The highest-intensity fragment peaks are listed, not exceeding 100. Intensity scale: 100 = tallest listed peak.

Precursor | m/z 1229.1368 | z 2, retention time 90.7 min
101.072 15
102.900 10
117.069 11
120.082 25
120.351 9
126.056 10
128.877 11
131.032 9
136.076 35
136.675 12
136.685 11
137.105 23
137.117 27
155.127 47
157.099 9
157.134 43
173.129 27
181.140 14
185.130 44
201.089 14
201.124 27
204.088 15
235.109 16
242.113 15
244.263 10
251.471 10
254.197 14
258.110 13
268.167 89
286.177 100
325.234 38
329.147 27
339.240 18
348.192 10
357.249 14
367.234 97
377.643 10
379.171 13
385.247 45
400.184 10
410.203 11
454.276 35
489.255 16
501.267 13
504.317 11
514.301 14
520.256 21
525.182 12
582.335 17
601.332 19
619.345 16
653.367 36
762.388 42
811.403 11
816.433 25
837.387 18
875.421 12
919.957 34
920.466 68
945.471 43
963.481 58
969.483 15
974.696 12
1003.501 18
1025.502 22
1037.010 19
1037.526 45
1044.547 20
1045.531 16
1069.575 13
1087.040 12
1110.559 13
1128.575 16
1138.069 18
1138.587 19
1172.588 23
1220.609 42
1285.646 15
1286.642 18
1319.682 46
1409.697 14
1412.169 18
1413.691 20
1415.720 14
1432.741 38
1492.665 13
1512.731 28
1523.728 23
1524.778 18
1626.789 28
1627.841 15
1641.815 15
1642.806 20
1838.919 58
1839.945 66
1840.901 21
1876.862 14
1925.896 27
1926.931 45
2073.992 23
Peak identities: b3 at 286.177; b4-H2O at 367.234; b3-H2O at 268.167; y16^2 M+1 at 920.466; y17^2 at 963.481; y16 at 1838.919; y1 at 155.127; y11 at 1319.682; b4 at 385.247; b2 at 185.130; a2 at 157.134; y8 at 945.471; precursor-NH3^2 at 1220.609; y3 at 325.234; y12 at 1432.741; y6 at 653.367; y4 at 454.276; imm Y at 136.076; y16^2 at 919.957; y1-H2O at 137.117; AQE internal at 329.147; TV internal at 201.124; TV-CO internal at 173.129; y7 at 816.433; imm F at 120.082; y10 at 1172.588; b10 at 1025.502; b15 M+1 at 1642.806; b13 at 1413.691; y9 at 1044.547; y18^2 at 1037.010; b6-H2O at 601.332; b11 at 1138.587; b12 M+1 at 1286.642; y5 at 582.335; b6 at 619.345; y20-NH3^2 at 1128.575; FS internal at 235.109; b12 at 1285.646; imm Q at 101.072; b15 at 1641.815; y2 at 254.197; EA internal at 201.089; b5-H2O at 514.301; y12-NH3 at 1415.720; a4 at 357.249; QE internal at 258.110; TVF internal at 348.192; AQEA internal at 400.184
Candidate sequences: {"AITVFSPDGHLFQVEYAQEAVK(+8)": "99%"}
Formula: C107[13C]6H169N25[15N]2O34; Calculated monoisotopic mass: 2456.2467 Da; Precursor error: +5.0 ppm; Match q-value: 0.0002; Residues whose order the peaks leave open: A1-I2, P7-H10

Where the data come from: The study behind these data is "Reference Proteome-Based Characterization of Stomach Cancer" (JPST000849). Species: Homo sapiens. Sample details: strain: SNU-16; material: cells; health: stomach cancer; fraction: fraction 6. Proteolytic enzyme: trypsin. The spectra come from Q Exactive, and fragmentation was by HCD.